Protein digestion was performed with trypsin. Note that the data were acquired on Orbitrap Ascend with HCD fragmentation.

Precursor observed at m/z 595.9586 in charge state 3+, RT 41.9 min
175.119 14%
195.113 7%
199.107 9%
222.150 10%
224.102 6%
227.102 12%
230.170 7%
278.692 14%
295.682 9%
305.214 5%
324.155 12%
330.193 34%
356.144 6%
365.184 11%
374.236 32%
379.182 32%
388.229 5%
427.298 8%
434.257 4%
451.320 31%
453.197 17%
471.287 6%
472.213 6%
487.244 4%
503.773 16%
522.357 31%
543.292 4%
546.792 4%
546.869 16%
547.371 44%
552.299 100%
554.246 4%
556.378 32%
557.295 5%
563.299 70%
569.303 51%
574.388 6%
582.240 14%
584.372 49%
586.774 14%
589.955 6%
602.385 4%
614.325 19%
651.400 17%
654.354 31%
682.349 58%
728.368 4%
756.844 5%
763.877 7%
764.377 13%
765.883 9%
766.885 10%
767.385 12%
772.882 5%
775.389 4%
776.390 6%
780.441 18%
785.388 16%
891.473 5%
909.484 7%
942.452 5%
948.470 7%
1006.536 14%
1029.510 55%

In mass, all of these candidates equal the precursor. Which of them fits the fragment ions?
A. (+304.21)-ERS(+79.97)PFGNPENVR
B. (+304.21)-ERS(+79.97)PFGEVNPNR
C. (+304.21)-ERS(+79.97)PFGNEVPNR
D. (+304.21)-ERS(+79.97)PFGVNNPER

Select A ((+304.21)-ERS(+79.97)PFGNPENVR).

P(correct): 99%
Ion assignments:
* 175.119 = y1
* 295.682 = b2²⁺
* 305.214 = whole tag
* 330.193 = b3-H3PO4²⁺
* 379.182 = b3²⁺
* 388.229 = y3
* 434.257 = b1
* 563.299 = p-H3PO4³⁺
* 586.774 = b7²⁺
* 589.955 = p-H2O³⁺
* 614.325 = y5
* 728.368 = y6
* 756.844 = b10²⁺
* 767.385 = y7-H2O
* 785.388 = y7
* 1029.510 = y9